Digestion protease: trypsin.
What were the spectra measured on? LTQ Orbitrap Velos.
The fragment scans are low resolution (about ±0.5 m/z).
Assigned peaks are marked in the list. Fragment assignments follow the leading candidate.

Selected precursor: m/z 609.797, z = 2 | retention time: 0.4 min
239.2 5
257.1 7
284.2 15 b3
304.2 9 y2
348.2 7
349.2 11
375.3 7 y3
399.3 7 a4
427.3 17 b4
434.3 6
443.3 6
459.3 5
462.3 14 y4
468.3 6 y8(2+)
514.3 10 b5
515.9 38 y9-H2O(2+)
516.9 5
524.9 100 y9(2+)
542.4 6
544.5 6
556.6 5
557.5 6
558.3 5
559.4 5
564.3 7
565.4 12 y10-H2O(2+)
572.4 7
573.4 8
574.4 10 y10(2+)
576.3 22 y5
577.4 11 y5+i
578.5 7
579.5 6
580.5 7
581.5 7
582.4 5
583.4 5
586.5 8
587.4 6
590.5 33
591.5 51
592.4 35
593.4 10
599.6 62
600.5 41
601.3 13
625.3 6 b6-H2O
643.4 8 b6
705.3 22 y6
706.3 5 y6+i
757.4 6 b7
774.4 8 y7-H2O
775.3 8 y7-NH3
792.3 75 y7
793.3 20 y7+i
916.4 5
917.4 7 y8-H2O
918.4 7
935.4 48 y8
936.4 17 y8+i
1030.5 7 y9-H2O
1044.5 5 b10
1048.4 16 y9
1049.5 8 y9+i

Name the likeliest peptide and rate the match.
#1 AVIE[+14.0157]SENSAER (90%)

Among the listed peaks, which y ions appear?
y2, y3, y4, y5, y6, y7, y8, y9 and y10.

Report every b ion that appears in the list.
b3, b4, b5, b6, b7 and b10.

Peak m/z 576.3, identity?
The ion observed at m/z 576.3 is y5. It represents the last 5 residues (NSAER), charge 1+.